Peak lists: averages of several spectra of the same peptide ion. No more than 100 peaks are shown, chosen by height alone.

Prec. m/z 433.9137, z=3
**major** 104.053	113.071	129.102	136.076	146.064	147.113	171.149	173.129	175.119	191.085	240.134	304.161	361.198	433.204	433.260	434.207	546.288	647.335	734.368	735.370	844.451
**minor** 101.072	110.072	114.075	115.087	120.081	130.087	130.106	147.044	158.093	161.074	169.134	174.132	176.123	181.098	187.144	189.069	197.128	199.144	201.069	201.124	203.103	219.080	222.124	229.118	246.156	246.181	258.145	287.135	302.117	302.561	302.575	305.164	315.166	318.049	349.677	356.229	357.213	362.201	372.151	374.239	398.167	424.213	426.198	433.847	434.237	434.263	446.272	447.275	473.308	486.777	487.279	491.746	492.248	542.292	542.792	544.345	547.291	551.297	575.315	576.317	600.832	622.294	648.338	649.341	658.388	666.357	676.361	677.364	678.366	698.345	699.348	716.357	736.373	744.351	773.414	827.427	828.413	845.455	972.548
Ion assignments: 147.113 is y1 +K | 246.181 is y2 +V | 374.239 is y3 +Q | 473.308 is y4 +V | 544.345 is y5 +A | 658.388 is y6 +N | 773.414 is y7 +D | 844.451 is y8 +A | 972.548 is y9 +K | 486.777 is y9^2 | 551.297 is y10^2 +E | 600.832 is y11^2 +V | 199.144 is b2 +VV | 827.427 is b8 | 129.102 is y1-18 | 130.087 is y1-17 | 356.229 is y3-18 | 357.213 is y3-17 | 542.292 is y10-18^2 | 171.149 is a2 | 315.166 is int KAD | 372.151 is int ADNA | 101.072 is imm. Q | 130.106 is y1-18 isotope | 487.279 is y9^2 isotope | 542.792 is y10-18^2 isotope | 845.455 is y8 isotope
Top candidate: VVEKADNAVQVK
Probability: 99%
Runners-up: none
Intensity explained: 27%

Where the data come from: The sample comes from Escherichia coli. Fragment ions were generated by HCD.